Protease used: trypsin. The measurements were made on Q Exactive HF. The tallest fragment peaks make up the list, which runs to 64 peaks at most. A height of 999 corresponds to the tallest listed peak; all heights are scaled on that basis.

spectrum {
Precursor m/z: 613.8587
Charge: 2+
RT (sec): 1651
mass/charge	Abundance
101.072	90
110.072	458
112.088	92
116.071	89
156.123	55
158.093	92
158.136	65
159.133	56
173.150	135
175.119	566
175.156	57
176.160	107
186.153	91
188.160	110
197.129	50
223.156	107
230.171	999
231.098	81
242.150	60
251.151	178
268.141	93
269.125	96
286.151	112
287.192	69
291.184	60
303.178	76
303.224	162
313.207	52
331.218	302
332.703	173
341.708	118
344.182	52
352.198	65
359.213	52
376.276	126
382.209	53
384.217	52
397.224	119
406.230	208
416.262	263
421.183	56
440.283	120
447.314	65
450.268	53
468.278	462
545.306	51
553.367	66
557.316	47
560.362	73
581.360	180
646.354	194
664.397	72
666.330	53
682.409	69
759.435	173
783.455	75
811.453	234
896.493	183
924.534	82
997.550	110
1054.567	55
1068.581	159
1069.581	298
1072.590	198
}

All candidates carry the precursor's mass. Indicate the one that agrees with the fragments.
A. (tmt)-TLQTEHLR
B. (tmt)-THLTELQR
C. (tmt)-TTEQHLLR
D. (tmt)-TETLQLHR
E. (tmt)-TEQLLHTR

It's B: (tmt)-THLTELQR. Matched b and y ions stand at 3 for A, 15 for B, 3 for C, 3 for D and 3 for E.

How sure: 0.99
Marked peaks:
m/z 175.12: y1
m/z 303.18: y2
m/z 416.26: y3
m/z 545.31: y4
m/z 646.35: y5
m/z 759.44: y6
m/z 896.49: y7
m/z 331.22: b1
m/z 468.28: b2
m/z 581.36: b3
m/z 682.41: b4
m/z 341.71: b4²⁺
m/z 811.45: b5
m/z 406.23: b5²⁺
m/z 924.53: b6
m/z 158.09: y1-NH3
m/z 286.15: y2-NH3
m/z 450.27: b2-H2O
m/z 664.40: b4-H2O
m/z 332.70: b4-H2O²⁺
m/z 397.22: b5-H2O²⁺
m/z 303.22: a1
m/z 440.28: a2
m/z 553.37: a3
m/z 783.46: a5
m/z 223.16: HL-CO internal
m/z 231.10: TE internal
m/z 242.15: LQ internal
m/z 251.15: HL internal
m/z 344.18: LTE internal
m/z 352.20: HLT internal
m/z 101.07: imm. Q
m/z 110.07: imm. H
m/z 112.09: imm. R-NH3
m/z 230.17: cleaved tag